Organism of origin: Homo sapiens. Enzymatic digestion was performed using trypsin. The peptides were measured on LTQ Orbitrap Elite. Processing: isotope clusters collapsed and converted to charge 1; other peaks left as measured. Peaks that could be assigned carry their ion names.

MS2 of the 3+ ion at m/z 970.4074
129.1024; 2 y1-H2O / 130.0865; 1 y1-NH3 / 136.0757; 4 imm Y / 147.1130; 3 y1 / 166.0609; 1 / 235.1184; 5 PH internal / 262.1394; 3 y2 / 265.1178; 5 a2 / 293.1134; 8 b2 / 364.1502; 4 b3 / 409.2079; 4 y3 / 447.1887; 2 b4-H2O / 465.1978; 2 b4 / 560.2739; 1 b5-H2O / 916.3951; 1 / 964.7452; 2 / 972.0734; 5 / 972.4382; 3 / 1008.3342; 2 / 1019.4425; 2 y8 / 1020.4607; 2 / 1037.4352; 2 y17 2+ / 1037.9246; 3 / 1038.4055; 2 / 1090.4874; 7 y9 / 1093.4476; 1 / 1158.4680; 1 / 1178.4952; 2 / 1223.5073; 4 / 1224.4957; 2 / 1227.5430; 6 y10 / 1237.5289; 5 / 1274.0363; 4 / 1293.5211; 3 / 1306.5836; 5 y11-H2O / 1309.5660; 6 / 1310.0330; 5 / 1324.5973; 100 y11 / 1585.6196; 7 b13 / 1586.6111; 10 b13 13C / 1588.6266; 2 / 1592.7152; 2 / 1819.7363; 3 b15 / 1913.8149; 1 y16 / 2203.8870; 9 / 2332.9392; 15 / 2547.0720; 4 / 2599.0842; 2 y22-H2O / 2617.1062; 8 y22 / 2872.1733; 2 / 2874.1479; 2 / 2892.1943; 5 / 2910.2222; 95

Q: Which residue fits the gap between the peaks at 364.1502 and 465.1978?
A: Delta = 101.0476; match: threonine (T) (residue mass 101.0477).

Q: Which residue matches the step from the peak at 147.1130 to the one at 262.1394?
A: Between the peaks lies a gap of 115.0264, matching aspartate (D), for which the residue mass is 115.0269.

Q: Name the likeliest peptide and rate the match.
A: YEATLEEC[+57.0215]C[+57.0215]AKDDPHAC[+57.0215]YSTVFDK (near certain)

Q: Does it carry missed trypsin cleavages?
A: Missed after K11; count 1.